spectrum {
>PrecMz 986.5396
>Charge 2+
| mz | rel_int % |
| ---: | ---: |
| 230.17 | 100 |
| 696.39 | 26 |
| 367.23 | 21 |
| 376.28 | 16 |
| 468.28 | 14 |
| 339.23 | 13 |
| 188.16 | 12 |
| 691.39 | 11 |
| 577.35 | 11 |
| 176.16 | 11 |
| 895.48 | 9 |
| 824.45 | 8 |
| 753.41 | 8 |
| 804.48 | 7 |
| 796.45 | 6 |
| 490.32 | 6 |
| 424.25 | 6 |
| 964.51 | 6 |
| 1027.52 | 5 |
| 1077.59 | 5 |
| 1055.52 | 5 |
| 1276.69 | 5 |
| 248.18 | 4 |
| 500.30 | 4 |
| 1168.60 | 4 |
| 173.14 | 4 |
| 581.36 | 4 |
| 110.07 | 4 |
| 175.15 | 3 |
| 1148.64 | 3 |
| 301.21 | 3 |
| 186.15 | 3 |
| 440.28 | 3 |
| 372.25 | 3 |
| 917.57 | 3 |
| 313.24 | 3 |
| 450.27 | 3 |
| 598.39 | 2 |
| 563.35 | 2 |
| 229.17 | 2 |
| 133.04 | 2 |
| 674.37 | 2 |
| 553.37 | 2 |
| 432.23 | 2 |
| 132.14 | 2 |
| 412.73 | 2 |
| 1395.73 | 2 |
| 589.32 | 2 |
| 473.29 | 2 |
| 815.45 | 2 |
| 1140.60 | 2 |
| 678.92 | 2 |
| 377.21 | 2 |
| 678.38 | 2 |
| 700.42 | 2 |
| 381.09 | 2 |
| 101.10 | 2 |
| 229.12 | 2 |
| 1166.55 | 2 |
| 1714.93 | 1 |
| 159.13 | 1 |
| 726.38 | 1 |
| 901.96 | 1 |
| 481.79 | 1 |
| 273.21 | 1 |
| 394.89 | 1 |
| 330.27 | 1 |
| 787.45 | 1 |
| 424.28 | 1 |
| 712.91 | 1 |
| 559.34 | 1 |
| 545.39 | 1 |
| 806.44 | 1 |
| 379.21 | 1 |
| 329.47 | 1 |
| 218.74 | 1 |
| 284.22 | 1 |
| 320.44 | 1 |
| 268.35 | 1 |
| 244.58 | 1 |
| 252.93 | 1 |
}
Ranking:
* [+229.1629]-HTLDGAAC[+57.0215]LLNSNK[+229.1629] 0.99
Modifications: a TMT 6/10/11-plex tag on the N-terminus, carbamidomethylation on C8 and a TMT 6/10/11-plex tag on K14 | Molecular formula: C78[13C]8H144N22[15N]2O26S | Monoisotopic mass: 1971.0613 Da | Precursor error: +1.7 ppm | Matched intensity: 73% | From protein: MOB-like protein phocein (MOB4, Q9Y3A3) | Residues: 127-140 | Species: Homo sapiens | Precursor neutral mass: 1971.065 Da
Ion assignments: internal-LD = 229.12, cleaved tag = 230.17, a1 = 339.23, b1 = 367.23, y1 = 376.28, a2 = 440.28, b2-H2O = 450.27, b2 = 468.28, y2-NH3 = 473.29, y2 = 490.32, a3 = 553.37, y3-H2O = 559.34, b3-H2O = 563.35, y3 = 577.35, b3 = 581.36, y4-NH3 = 674.37, b4-H2O = 678.38, y4 = 691.39, b4 = 696.39, b5 = 753.41, y5-NH3 = 787.45, a6 = 796.45, y5 = 804.48, b6-H2O = 806.44, b6 = 824.45, b7 = 895.48, y6 = 917.57, a8 = 1027.52, b8 = 1055.52, y7 = 1077.59, a9 = 1140.60, y8 = 1148.64, b9 = 1168.60, y10 = 1276.69, b11 = 1395.73

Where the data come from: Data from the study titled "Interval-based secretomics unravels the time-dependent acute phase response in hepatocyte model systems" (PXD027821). Species of origin: Homo sapiens. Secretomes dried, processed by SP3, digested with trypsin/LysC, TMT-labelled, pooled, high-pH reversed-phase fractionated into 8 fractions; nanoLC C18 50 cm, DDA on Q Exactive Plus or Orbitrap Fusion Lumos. Recorded for this sample: material: secretome (cell culture supernatant). Enzyme used for proteolysis: trypsin.